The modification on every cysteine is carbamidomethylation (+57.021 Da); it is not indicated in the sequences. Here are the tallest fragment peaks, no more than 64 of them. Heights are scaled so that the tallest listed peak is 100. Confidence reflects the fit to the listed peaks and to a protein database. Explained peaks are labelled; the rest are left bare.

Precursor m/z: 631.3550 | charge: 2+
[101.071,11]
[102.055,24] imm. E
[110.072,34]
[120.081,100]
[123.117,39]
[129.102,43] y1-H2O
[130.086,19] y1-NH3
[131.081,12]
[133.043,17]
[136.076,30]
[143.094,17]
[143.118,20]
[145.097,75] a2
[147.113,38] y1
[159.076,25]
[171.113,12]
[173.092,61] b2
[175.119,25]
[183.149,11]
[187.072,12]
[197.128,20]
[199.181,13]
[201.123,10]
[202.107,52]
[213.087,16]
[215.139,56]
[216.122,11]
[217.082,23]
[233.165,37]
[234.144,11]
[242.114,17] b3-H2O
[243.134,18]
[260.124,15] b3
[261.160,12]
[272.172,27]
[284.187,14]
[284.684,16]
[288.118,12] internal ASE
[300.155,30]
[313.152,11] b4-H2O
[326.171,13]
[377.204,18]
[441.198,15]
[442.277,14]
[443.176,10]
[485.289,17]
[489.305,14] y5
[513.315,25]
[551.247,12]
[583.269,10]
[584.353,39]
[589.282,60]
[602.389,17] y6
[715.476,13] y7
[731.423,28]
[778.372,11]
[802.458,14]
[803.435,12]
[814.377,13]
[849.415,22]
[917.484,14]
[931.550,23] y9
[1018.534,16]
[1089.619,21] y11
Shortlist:
* TASASEILSAALK (0.99)
Mods: none; Theoretical neutral mass: 1260.6925 Da; Mass error: +2.3 ppm; Observed mass: 1260.695 Da; Order not shown by the fragments: T1-A2, S5-E6, S9-L12

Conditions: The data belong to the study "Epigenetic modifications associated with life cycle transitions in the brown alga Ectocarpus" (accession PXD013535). The sample is from Ectocarpus siliculosus. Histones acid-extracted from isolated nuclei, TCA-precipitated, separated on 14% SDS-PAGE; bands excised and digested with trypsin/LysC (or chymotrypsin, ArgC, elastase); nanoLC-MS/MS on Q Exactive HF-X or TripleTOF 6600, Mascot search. Sample details: strain: Ec32; material: histones from isolated nuclei; extract: acid-extracted histones, SDS-PAGE gel band, protease digest. Proteolytic enzyme: trypsin. The fragmentation method was HCD, and the measurements were made on Q Exactive HF-X.